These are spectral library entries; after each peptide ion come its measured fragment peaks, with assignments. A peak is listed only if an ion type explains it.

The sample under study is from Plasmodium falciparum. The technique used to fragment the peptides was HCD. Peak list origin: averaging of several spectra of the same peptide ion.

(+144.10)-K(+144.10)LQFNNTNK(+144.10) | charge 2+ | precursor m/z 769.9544
145.1070;44 = tag ion
291.2122;82 = y1
388.2293;14 = y2-NH3
389.3066;8 = a1
405.2542;54 = y2
417.3029;37 = b1
502.3902;13 = a2
506.3012;36 = y3
517.3060;10 = b6^2
530.3853;27 = b2
603.3168;10 = y4-NH3
620.3423;22 = y4
630.4486;12 = a3
658.4443;54 = b3
717.3604;9 = y5-NH3
734.3848;36 = y5
760.9425;35 = p-H2O^2
761.4352;100 = p-NH3^2
777.5141;16 = a4
805.5104;20 = b4
864.4307;11 = y6-NH3
881.4514;43 = y6
919.5531;35 = b5
992.4846;21 = y7-NH3
1009.5111;34 = y7
1033.5907;26 = b6
1104.5776;10 = y8-H2O
1105.5715;21 = y8-NH3
1122.5934;49 = y8
1248.6833;21 = b8
1249.6743;28 = b8 iso1
Probability correct: 99%

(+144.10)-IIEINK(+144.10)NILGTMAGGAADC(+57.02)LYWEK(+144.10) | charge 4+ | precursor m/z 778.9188
136.0759;69 = imm(Y)
145.1086;26 = tag ion
159.0919;27 = imm(W)
228.1346;11 = internal IN
258.1934;14 = b1
291.2154;100 = y1
402.2474;24 = y2-H2O
420.2584;66 = y2
500.3217;22 = b3
557.3485;21 = b7^2
588.3204;15 = y3-H2O
606.3378;91 = y3
613.4033;11 = b4
613.8900;36 = b8^2
670.4321;37 = b9^2
698.9427;17 = b10^2
699.4445;21 = a5
727.4551;17 = b5
740.4647;46 = b11-H2O^2
749.4675;60 = b11^2
769.4017;83 = y4
805.9849;14 = b12-H2O^2
814.9888;18 = b12^2
850.5070;23 = b13^2
879.0154;18 = b14^2
882.4813;52 = y5
907.5291;35 = b15^2
943.0476;19 = b16^2
1042.5164;11 = y6
Probability correct: 99%

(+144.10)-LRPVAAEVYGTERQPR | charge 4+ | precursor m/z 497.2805
136.0759;83 = imm(Y)
145.1080;78 = tag ion
175.1192;29 = y1
258.1937;31 = b1
278.6699;32 = y4^2
441.2710;100 = b7^2
490.8053;48 = b8^2
503.7567;46 = y8^2
553.2925;58 = y9^2
617.8138;43 = y10^2
653.3322;46 = y11^2
688.8498;39 = y12^2
826.4196;29 = y7-NH3
881.5349;53 = b7
Probability correct: 99%

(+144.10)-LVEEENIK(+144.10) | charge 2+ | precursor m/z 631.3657
145.1083;100 = tag ion
230.1986;23 = a1
258.1944;45 = b1
291.2158;96 = y1
329.2686;6 = a2
357.2628;16 = b2
404.3003;26 = y2
486.3061;22 = b3
518.3436;23 = y3
615.3503;18 = b4
622.3646;11 = p-H2O^2
622.8597;14 = p-NH3^2
647.3862;19 = y4
744.3917;12 = b5
776.4298;21 = y5
858.4350;15 = b6
887.4635;6 = y6-H2O
905.4738;28 = y6
971.5180;6 = b7
1004.5427;37 = y7
Probability correct: 99%